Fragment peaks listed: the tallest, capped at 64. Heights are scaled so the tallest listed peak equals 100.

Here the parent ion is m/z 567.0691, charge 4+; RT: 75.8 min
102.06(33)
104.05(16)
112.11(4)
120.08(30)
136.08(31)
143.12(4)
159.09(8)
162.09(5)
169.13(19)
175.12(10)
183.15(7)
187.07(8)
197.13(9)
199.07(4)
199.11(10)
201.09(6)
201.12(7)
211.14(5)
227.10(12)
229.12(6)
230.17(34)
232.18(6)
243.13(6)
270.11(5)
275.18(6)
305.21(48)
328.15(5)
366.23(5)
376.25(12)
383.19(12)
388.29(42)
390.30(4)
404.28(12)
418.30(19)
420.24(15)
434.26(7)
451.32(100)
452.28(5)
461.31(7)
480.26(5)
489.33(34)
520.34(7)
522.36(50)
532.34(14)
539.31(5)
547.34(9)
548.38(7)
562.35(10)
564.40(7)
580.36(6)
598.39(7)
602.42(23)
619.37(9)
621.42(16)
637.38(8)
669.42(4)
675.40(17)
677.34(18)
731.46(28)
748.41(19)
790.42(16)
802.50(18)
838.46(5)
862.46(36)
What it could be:
1. [TMTpro]-LNSENPVADAESIVAK[TMTpro] (prob. 0.99)
Modifications: a TMTpro tag on the N-terminus and a TMTpro tag on K16; Chemical formula: C86[13C]14H167N21[15N]4O33; Precursor mass error: -1.6 ppm; Cleavages seen: 8 of 15; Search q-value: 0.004; Residues whose order the peaks leave open: P6-I13
Identified fragments:
102.06(33) [imm E]
104.05(16) [none]
112.11(4) [none]
120.08(30) [none]
136.08(31) [none]
143.12(4) [none]
159.09(8) [none]
162.09(5) [none]
169.13(19) [none]
175.12(10) [none]
183.15(7) [none]
187.07(8) [none]
197.13(9) [none]
199.07(4) [none]
199.11(10) [none]
201.09(6) [none]
201.12(7) [none]
211.14(5) [none]
227.10(12) [none]
229.12(6) [none]
230.17(34) [none]
232.18(6) [none]
243.13(6) [none]
270.11(5) [none]
275.18(6) [none]
305.21(48) [intact tag]
328.15(5) [none]
366.23(5) [none]
376.25(12) [none]
383.19(12) [int(PVAD)]
388.29(42) [none]
390.30(4) [a1]
404.28(12) [none]
418.30(19) [b1]
420.24(15) [none]
434.26(7) [none]
451.32(100) [y1]
452.28(5) [none]
461.31(7) [none]
480.26(5) [none]
489.33(34) [none]
520.34(7) [none]
522.36(50) [y2]
532.34(14) [b2]
539.31(5) [none]
547.34(9) [none]
548.38(7) [none]
562.35(10) [none]
564.40(7) [none]
580.36(6) [none]
598.39(7) [none]
602.42(23) [none]
619.37(9) [b3]
621.42(16) [y3]
637.38(8) [none]
669.42(4) [none]
675.40(17) [none]
677.34(18) [none]
731.46(28) [none]
748.41(19) [b4]
790.42(16) [none]
802.50(18) [none]
838.46(5) [none]
862.46(36) [b5]

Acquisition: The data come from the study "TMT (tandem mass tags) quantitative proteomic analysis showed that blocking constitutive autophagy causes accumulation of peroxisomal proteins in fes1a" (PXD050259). The specimen is from Arabidopsis thaliana. The proteins were cleaved with trypsin. Mass spectrometer Q Exactive HF, fragmentation HCD.